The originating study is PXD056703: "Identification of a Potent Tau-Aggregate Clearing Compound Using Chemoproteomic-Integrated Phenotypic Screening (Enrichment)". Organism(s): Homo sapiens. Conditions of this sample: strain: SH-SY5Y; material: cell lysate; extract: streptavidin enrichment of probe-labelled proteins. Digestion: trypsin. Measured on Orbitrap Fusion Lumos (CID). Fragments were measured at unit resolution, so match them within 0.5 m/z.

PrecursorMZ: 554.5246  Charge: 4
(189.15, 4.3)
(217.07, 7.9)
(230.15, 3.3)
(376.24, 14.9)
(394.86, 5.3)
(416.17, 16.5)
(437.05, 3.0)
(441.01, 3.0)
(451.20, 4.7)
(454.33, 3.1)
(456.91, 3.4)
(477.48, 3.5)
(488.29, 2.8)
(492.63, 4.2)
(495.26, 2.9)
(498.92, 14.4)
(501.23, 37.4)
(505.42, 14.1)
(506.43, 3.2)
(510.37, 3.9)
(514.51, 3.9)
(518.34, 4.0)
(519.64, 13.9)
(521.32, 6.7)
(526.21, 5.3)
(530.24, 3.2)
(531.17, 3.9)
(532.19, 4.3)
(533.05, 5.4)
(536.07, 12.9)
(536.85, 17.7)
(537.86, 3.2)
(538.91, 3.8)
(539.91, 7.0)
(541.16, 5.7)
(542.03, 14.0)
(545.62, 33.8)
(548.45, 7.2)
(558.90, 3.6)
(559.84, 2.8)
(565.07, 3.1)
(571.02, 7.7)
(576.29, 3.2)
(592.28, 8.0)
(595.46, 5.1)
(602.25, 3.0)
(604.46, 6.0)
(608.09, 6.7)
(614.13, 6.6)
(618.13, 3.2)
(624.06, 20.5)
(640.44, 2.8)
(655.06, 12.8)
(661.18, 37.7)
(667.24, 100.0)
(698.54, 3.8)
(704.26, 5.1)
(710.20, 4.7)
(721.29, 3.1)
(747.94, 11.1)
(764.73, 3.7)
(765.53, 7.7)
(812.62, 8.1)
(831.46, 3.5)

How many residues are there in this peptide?
15 amino acid residues.

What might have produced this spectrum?
SEESSHYSTEK(+229.16)ESEK(+229.16)
Estimated probability: 0.99

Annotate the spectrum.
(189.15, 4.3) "?"
(217.07, 7.9) "b(2)"
(230.15, 3.3) "?"
(376.24, 14.9) "y(1)"
(394.86, 5.3) "?"
(416.17, 16.5) "?"
(437.05, 3.0) "?"
(441.01, 3.0) "?"
(451.20, 4.7) "?"
(454.33, 3.1) "?"
(456.91, 3.4) "?"
(477.48, 3.5) "?"
(488.29, 2.8) "?"
(492.63, 4.2) "?"
(495.26, 2.9) "?"
(498.92, 14.4) "b(11)+++"
(501.23, 37.4) "?"
(505.42, 14.1) "y(2)"
(506.43, 3.2) "y(2) M+1"
(510.37, 3.9) "?"
(514.51, 3.9) "?"
(518.34, 4.0) "?"
(519.64, 13.9) "?"
(521.32, 6.7) "?"
(526.21, 5.3) "?"
(530.24, 3.2) "?"
(531.17, 3.9) "?"
(532.19, 4.3) "?"
(533.05, 5.4) "?"
(536.07, 12.9) "?"
(536.85, 17.7) "?"
(537.86, 3.2) "?"
(538.91, 3.8) "?"
(539.91, 7.0) "?"
(541.16, 5.7) "?"
(542.03, 14.0) "b(12)+++"
(545.62, 33.8) "?"
(548.45, 7.2) "?"
(558.90, 3.6) "?"
(559.84, 2.8) "?"
(565.07, 3.1) "?"
(571.02, 7.7) "?"
(576.29, 3.2) "?"
(592.28, 8.0) "y(3)"
(595.46, 5.1) "?"
(602.25, 3.0) "?"
(604.46, 6.0) "?"
(608.09, 6.7) "?"
(614.13, 6.6) "?"
(618.13, 3.2) "?"
(624.06, 20.5) "y(12)+++"
(640.44, 2.8) "?"
(655.06, 12.8) "y(7)++"
(661.18, 37.7) "y(13)-H2O+++"
(667.24, 100.0) "y(13)+++"
(698.54, 3.8) "?"
(704.26, 5.1) "?"
(710.20, 4.7) "?"
(721.29, 3.1) "y(4)"
(747.94, 11.1) "b(11)++"
(764.73, 3.7) "?"
(765.53, 7.7) "?"
(812.62, 8.1) "b(12)++"
(831.46, 3.5) "?"